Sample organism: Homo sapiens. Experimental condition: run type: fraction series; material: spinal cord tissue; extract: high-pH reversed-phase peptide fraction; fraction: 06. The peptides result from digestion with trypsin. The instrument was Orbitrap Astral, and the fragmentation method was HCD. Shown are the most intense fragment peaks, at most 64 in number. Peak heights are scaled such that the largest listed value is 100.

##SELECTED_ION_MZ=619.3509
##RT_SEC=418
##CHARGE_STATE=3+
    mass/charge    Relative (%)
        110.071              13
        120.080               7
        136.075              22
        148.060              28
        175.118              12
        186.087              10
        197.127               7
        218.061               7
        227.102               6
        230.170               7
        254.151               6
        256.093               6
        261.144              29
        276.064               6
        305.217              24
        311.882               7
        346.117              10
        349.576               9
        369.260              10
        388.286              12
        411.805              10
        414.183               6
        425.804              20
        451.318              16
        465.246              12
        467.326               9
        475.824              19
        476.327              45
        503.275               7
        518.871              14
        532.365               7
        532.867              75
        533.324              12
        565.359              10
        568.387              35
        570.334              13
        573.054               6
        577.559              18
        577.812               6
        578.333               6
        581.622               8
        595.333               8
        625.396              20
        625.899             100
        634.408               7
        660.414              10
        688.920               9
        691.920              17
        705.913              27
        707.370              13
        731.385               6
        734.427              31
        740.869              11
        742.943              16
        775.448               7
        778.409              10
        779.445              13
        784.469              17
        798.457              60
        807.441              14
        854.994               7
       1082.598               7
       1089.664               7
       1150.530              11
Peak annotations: [(148.060, "y1+ +E"), (261.144, "y2+ +L"), (369.260, "b1++ +(+304.21)-K(+304.21)"), (425.804, "b2++ +I"), (476.327, "b3++ +T"), (532.867, "b4++ +I"), (568.387, "b5++ +A"), (625.899, "b6++ +D"), (705.913, "b7++ +C(+57.02)"), (734.427, "b8++ +G"), (798.457, "b9++ +Q"), (854.994, "b10++ +L"), (467.326, "b3-H2O++"), (186.087, "int. GQ"), (218.061, "int. C(+57.02)G"), (276.064, "int. DC(+57.02)"), (346.117, "int. C(+57.02)GQ")]
Candidate: (+304.21)-K(+304.21)ITIADC(+57.02)GQLE
How sure: high, 99%
Also possible: nothing close
Modifications: a TMTpro tag on the N-terminus, a TMTpro tag on K1 and carbamidomethylation on C7; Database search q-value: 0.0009; Protein match: Peptidyl-prolyl cis-trans isomerase A (PPIA, P62937); Taxon: Homo sapiens